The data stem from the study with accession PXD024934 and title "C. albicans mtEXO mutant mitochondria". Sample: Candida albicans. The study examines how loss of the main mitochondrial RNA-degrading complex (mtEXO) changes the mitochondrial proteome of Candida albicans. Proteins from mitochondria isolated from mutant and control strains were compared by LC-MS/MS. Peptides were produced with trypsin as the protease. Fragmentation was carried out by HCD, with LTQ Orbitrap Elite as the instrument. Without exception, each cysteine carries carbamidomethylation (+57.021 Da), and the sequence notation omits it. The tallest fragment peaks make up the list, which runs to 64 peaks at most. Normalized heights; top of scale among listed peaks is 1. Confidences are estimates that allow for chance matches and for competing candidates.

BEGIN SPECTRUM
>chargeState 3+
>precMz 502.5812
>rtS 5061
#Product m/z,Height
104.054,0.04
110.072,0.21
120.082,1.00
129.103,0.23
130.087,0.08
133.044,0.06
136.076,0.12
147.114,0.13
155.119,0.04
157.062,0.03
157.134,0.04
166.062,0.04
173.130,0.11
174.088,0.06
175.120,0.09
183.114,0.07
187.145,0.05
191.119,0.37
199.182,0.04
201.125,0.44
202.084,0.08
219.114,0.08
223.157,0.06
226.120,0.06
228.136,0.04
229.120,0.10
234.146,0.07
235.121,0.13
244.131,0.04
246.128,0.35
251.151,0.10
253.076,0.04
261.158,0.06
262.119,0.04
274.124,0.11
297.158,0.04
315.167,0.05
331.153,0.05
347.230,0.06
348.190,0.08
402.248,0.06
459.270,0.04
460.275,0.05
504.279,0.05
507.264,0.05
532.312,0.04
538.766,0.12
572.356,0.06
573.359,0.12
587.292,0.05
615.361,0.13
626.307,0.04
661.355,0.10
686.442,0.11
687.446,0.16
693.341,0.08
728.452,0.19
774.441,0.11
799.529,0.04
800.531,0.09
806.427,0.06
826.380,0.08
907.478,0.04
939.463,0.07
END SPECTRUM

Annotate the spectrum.
147.114 (y_1 +K); 261.158 (y_2 +N); 348.190 (y_3 +S); 626.307 (y_5 +MF); 826.380 (y_7 +AE); 939.463 (y_8 +L); 538.766 (y_9 2+ +H); 587.292 (y_10 2+ +P); 219.114 (b_2 +AF); 129.103 (y_1-H2O); 130.087 (y_1-NH3); 244.131 (y_2-NH3); 191.119 (a_2); 104.054 (imm(M)); 110.072 (imm(H)); 120.082 (imm(F))

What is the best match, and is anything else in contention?
AFNPHLAEMFSNK
Match confidence: 0.99

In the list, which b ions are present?
b2.

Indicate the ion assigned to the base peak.
m/z 120.082: imm(F), the immonium ion of phenylalanine.

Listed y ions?
y1, y2, y3, y5, y7, y8, y9 and y10.